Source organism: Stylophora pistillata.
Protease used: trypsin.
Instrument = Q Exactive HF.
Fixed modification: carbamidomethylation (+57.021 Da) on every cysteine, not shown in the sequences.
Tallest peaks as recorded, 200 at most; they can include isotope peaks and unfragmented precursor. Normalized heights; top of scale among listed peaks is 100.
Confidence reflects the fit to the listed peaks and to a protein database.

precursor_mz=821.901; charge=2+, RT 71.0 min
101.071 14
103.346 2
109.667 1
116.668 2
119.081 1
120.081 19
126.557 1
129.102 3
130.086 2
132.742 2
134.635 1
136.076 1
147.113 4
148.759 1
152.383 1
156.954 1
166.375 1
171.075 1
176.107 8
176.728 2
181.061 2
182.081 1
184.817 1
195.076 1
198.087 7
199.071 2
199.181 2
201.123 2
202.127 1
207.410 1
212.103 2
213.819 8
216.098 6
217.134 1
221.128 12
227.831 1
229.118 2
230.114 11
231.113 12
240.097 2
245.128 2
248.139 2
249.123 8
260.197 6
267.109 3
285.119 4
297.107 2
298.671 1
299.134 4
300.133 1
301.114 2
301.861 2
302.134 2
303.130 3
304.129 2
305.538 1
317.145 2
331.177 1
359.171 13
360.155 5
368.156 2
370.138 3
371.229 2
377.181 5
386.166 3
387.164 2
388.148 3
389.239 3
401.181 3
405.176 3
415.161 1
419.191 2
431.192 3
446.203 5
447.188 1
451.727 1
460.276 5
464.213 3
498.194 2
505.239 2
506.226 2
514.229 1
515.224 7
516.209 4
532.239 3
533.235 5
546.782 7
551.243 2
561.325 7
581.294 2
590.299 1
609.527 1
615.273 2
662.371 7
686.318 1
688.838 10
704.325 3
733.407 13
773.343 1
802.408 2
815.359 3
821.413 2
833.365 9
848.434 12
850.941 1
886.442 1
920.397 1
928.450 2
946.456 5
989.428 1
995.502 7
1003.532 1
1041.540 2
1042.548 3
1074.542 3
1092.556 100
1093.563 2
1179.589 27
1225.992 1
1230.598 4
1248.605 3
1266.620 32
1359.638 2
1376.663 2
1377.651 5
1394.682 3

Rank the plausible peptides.
FTQSSPFDATTAEIK
Probability: 0.99

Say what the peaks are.
147.113 -> y1, 260.197 -> y2, 389.239 -> y3, 460.276 -> y4, 561.325 -> y5, 662.371 -> y6, 733.407 -> y7, 848.434 -> y8, 995.502 -> y9, 1092.556 -> y10, 546.782 -> y10^2, 1179.589 -> y11, 590.299 -> y11^2, 1266.620 -> y12, 1394.682 -> y13, 249.123 -> b2, 377.181 -> b3, 464.213 -> b4, 551.243 -> b5, 129.102 -> y1-H2O, 130.086 -> y1-NH3, 371.229 -> y3-H2O, 1074.542 -> y10-H2O, 581.294 -> y11-H2O^2, 1248.605 -> y12-H2O, 1376.663 -> y13-H2O, 1377.651 -> y13-NH3, 688.838 -> y13-H2O^2, 231.113 -> b2-H2O, 359.171 -> b3-H2O, 360.155 -> b3-NH3, 446.203 -> b4-H2O, 447.188 -> b4-NH3, 533.235 -> b5-H2O, 221.128 -> a2, 198.087 -> internal-QS-H2O, 212.103 -> internal-TQ-H2O, 216.098 -> internal-QS, 217.134 -> internal-PF-CO, 230.114 -> internal-TQ, 245.128 -> internal-PF, 285.119 -> internal-QSS-H2O, 299.134 -> internal-TQS-H2O, 302.134 -> internal-TAE, 303.130 -> internal-QSS, 317.145 -> internal-TQS, 419.191 -> internal-SSPF, 431.192 -> internal-PFDA, 532.239 -> internal-PFDAT, 101.071 -> Imm-Q, 120.081 -> Imm-F, 1093.563 -> y10 13C